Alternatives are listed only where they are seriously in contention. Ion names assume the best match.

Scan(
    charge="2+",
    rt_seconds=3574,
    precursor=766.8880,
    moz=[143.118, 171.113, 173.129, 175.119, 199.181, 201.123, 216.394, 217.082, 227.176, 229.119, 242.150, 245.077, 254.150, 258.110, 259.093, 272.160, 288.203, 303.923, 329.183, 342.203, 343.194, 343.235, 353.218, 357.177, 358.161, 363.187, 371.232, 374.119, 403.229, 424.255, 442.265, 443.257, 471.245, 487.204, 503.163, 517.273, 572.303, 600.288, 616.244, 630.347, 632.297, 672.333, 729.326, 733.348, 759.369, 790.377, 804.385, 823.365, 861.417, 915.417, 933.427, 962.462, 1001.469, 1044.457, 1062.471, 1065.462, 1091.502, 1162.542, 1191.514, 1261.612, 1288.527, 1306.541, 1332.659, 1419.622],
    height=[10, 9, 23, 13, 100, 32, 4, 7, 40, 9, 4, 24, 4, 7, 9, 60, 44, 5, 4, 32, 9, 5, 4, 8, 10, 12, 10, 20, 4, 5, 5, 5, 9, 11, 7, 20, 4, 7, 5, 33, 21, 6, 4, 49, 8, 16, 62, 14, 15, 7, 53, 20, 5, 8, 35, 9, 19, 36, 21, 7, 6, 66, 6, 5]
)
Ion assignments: 363.187 (y3) | 630.347 (y6) | 790.377 (y7) | 861.417 (y8) | 962.462 (y9) | 1091.502 (y10) | 1162.542 (y11) | 1261.612 (y12) | 1332.659 (y13) | 201.123 (b2) | 272.160 (b3) | 371.232 (b4) | 442.265 (b5) | 254.150 (b3-H2O) | 353.218 (b4-H2O) | 424.255 (b5-H2O) | 173.129 (a2) | 343.235 (a4) | 242.150 (int(AVA))
First choice: SIAVAETAC(+57.02)PGITDK 99%
Modified residues: carbamidomethylation on C9 | Formula: C64H109N17O24S | Mass error: +4.1 ppm | Backbone bonds with an ion: 9 of 14 | Protein: Serine/threonine-protein kinase 26 (Stk26, Q99JT2) | Organism: Mus musculus | Observed mass: 1531.761 Da
Likely also present: LLDEEEATDNDLR/2 at m/z 766.86, with 175.119 (y1) | 227.176 (b2) | 288.203 (y2) | 342.203 (b3) | 403.229 (y3) | 471.245 (b4) | 517.273 (y4) | 600.288 (b5) | 632.297 (y5) | 729.326 (b6) | 733.348 (y6) | 804.385 (y7) | 933.427 (y8) | 1062.471 (y9) | 1191.514 (y10) | 1306.541 (y11) | 1419.622 (y12)

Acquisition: The origin of the sample is Mus musculus. Conditions of this sample: genotype: wild type; health: healthy. Enzyme used for proteolysis: trypsin. Measured on Q Exactive HF-X (HCD).